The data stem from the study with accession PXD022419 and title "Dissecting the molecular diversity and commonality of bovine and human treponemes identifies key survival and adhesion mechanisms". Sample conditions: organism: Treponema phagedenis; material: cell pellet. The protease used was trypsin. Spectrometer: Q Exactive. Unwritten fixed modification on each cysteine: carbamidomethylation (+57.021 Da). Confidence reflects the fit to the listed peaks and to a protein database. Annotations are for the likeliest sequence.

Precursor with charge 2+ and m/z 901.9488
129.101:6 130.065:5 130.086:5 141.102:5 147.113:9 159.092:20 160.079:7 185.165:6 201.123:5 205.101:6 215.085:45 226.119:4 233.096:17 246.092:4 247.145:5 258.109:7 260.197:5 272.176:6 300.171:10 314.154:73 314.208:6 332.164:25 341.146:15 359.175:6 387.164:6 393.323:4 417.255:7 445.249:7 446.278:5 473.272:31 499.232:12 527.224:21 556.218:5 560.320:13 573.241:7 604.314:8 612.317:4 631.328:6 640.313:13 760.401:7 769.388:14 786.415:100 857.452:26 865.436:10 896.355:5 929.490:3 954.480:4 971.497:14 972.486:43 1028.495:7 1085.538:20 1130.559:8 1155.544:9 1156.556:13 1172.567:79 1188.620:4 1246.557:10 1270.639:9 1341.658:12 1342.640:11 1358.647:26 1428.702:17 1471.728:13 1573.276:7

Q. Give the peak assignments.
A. y1 +K 147.113, y2 +I 260.197, y3 +W 446.278, y4 +N 560.320, y6 +PE 786.415, y7 +A 857.452, y8 +N 971.497, y9 +N 1085.538, y10 +S 1172.567, y11 +W 1358.647, y12 +L 1471.728, b2 +MT 233.096, b3 +V 332.164, b4 +L 445.249, b5 +W 631.328, y1-H2O 129.101, y1-NH3 130.086, y6-NH3 769.388, y10-NH3 1155.544, b2-H2O 215.085, b3-H2O 314.154, a2 205.101, a4 417.255, internal TV 201.123, internal LW-CO 272.176, internal LW 300.171, internal TVL 314.208, internal PEN 341.146, internal SNNA 387.164, internal PENW 527.224, internal PENWI 640.313, imm. W 159.092

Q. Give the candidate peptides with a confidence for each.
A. MTVLWSNNAPENWIK, near certain

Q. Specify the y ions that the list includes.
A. y1, y2, y3, y4, y6, y7, y8, y9, y10, y11 and y12.

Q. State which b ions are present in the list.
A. b2, b3, b4 and b5.

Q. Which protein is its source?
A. Formate acetyltransferase (pflB, A0AAE6IX37, Treponema phagedenis), residues 363 to 377.